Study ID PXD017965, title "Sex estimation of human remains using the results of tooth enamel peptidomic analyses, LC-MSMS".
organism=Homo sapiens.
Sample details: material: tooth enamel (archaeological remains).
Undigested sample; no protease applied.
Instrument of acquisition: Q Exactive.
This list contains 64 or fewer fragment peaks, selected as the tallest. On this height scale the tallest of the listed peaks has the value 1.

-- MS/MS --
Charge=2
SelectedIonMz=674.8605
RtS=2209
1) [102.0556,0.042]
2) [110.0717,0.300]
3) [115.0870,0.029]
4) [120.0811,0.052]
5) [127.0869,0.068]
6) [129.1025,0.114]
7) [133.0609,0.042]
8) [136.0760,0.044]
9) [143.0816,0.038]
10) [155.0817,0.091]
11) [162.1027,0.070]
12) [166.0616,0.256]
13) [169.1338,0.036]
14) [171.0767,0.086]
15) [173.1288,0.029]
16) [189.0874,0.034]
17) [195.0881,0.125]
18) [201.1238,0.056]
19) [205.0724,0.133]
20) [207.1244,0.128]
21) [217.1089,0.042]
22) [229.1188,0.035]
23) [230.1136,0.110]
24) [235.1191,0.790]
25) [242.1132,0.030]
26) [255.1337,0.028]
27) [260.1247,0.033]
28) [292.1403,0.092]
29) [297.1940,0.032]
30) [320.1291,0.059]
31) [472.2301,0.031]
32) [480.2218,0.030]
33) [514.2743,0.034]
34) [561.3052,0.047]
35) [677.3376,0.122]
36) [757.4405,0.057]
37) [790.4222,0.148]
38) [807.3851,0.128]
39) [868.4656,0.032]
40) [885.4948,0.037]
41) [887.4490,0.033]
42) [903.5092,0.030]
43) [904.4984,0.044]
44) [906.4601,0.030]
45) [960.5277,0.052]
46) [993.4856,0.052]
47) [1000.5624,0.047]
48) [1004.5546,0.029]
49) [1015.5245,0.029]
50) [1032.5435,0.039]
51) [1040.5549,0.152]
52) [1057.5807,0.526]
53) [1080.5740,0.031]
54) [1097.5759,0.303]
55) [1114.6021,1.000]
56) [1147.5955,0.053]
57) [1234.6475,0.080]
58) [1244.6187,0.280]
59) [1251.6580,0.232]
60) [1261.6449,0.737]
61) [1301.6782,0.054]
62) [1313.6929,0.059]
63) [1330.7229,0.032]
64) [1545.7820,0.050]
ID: PHGPGLIYRQPN
Chance of being right: 99%
Mods: none; Molecular formula: C61H93N19O16; Calculated mass: 1347.7048 Da; Precursor error: +1.2 ppm; Matched intensity: 58%; Cleavages seen: 10 of 11; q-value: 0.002; Species: Homo sapiens; Order not fixed by the main ion series: R9-Q10
Ions assigned:
1114.6021	y10
235.1191	b2
1057.5807	y9
1097.5759	y10-17
110.0717	imm(H)
1251.6580	y11
1040.5549	y9-17
790.4222	y6
207.1244	a2
195.0881	int HG
677.3376	y5
230.1136	y2
292.1403	b3
155.0817	int GP
127.0869	int GP-28
960.5277	y8
136.0760	imm(Y)
133.0609	y1
217.1089	b2-18
514.2743	y4
903.5092	y7